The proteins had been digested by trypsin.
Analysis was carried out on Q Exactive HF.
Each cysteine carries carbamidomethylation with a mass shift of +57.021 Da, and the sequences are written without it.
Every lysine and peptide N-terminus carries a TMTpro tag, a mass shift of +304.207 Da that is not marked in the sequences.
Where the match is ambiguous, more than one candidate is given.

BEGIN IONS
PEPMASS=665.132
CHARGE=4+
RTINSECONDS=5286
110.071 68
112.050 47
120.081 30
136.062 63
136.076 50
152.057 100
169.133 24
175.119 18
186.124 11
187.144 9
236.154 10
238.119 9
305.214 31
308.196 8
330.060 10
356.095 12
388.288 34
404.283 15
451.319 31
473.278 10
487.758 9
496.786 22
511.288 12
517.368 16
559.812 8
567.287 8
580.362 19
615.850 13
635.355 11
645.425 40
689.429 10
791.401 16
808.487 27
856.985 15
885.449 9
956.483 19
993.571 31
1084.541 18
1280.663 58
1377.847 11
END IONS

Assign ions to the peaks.
110.071 [immonium H]; 120.081 [immonium F]; 136.076 [immonium Y]; 175.119 [y1]; 305.214 [cleaved tag]; 404.283 [b1]; 473.278 [b5++]; 517.368 [b2]; 635.355 [y5]; 645.425 [b3]; 689.429 [b6++]; 808.487 [b4]; 856.985 [y12++]; 885.449 [y7]; 956.483 [y8]; 1084.541 [y9]; 1280.663 [y11]; 1377.847 [b6]

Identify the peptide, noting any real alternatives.
1. VLQYHKPVQASYFEALR | 0.99

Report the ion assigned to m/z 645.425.
m/z 645.425 is due to b3, that is, the first 3 residues (VLQ), charge 1+.

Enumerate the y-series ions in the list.
y1, y5, y7, y8, y9, y11 and y12.

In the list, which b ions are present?
b1, b2, b3, b4, b5 and b6.

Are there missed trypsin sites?
No site was missed.